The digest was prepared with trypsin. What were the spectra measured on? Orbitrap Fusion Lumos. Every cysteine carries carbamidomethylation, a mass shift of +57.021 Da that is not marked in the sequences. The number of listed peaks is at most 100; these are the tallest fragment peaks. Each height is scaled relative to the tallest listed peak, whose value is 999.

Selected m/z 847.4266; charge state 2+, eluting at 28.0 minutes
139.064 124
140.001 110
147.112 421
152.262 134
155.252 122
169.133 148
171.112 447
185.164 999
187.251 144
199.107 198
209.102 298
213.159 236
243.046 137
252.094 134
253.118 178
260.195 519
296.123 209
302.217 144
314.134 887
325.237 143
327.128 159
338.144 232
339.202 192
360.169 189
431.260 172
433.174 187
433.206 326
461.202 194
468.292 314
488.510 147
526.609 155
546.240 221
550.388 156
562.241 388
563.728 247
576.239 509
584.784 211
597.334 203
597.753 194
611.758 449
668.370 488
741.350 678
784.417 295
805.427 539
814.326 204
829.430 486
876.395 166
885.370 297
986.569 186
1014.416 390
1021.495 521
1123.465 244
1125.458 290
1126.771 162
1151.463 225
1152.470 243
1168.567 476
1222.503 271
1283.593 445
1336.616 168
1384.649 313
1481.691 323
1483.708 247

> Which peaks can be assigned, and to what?
a2 185.164, int(PTD) 314.134, y13²⁺ 741.350, y7 805.427, y9 1021.495, y2 260.195, y6 668.370, y10 1168.567, y11 1283.593, y1 147.112, y13 1481.691, y4 468.292, y12 1384.649, b2 213.159, int(EHA) 338.144, y10²⁺ 584.784, int(PTD-H2O) 296.123, y5 597.334, int(PTDF) 461.202

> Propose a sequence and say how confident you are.
LVPTDFSEHAEHALK
Assignment confidence: confident
Alternative assignments: none in contention